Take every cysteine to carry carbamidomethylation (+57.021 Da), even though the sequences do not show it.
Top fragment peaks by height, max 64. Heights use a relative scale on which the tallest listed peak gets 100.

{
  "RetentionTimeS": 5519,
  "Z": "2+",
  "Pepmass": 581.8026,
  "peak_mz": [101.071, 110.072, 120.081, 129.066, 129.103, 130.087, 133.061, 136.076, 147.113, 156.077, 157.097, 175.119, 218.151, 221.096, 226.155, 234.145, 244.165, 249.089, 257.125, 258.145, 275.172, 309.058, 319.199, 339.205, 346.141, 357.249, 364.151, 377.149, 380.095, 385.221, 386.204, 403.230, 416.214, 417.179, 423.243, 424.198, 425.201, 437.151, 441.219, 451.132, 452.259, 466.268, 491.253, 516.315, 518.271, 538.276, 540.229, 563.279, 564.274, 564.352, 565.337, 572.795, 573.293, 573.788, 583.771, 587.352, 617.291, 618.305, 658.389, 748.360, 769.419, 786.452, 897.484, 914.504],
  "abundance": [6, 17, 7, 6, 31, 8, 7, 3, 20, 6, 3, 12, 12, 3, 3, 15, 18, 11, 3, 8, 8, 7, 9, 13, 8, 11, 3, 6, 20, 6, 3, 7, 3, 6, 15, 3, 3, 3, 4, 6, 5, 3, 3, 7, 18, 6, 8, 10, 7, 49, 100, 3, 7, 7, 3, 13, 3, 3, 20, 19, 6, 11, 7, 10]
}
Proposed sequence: M(+15.99)TQQAALQQK
How sure: firm, 99%
Alternative assignments: none
Formula: C47H83N15O17S; Share of listed intensity explained: 29%; Bond coverage: 8 of 9; Organism: Homo sapiens; Stretches of unproven order: M1-T2
Fragment assignments:
129.103 y1-18
658.389 y6
147.113 y1
587.352 y5
249.089 b2
786.452 y7
914.504 y8
275.172 y2
258.145 y2-17
130.087 y1-17
403.230 y3
897.484 y8-17
516.315 y4
769.419 y7-17
101.071 Imm-Q
377.149 b3
385.221 y3-18
386.204 y3-17
572.795 precursor-18^2+
221.096 a2

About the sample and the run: The sample under study is from Homo sapiens. Kinases were enriched with multidrug inhibitor beads from human samples and analysed on a 2 m monolithic silica-C18 column to discover kinase peptides. The runs were used to build a reference spectral library for kinase detection by parallel reaction monitoring. The sample: extract: multidrug inhibitor bead kinase enrichment; method: 2 m monolithic silica-C18 column, Q Exactive. Precursor fragmentation: HCD.